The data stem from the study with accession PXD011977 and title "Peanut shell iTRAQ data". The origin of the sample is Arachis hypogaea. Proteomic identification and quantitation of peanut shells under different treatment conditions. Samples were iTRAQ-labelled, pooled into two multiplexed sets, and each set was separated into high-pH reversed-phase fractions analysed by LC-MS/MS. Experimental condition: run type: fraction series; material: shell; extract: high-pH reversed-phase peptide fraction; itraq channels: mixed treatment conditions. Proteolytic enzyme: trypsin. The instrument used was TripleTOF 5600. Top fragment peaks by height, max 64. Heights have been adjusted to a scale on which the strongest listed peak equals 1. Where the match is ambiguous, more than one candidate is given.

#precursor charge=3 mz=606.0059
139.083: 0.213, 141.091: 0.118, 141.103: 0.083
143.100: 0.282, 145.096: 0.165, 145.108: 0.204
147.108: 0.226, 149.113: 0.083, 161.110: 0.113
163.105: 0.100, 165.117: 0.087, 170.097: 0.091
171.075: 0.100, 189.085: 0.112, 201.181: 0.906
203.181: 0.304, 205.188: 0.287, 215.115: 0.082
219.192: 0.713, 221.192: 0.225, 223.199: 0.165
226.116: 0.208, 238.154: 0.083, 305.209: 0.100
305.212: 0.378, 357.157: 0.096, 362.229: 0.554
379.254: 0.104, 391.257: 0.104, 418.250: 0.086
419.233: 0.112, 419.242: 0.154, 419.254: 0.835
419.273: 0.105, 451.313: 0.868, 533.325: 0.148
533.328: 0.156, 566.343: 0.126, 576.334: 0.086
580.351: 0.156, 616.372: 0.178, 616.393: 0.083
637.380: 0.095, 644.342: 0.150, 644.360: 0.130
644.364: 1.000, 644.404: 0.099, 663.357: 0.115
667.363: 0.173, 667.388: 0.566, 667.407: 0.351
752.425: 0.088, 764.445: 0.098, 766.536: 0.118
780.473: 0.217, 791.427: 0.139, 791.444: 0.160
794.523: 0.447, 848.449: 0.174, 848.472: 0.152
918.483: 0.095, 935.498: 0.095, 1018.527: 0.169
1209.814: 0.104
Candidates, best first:
- (+304.21)-GGPQFGSTISEK(+304.21), 99%
Elemental formula: C66[13C]14H130N20[15N]2O25
Calculated mass: 1814.9988 Da
Precursor error: -1.6 ppm
Explained intensity: 35%
Protein's organism: Arachis hypogaea
Peak identities: 305.209: whole tag, 362.229: b1, 391.257: a2, 419.254: b2, 451.313: y1, 580.351: y2, 644.364: b4, 667.388: y3, 780.473: y4, 791.427: b5, 848.449: b6, 935.498: b7, 1018.527: b8-H2O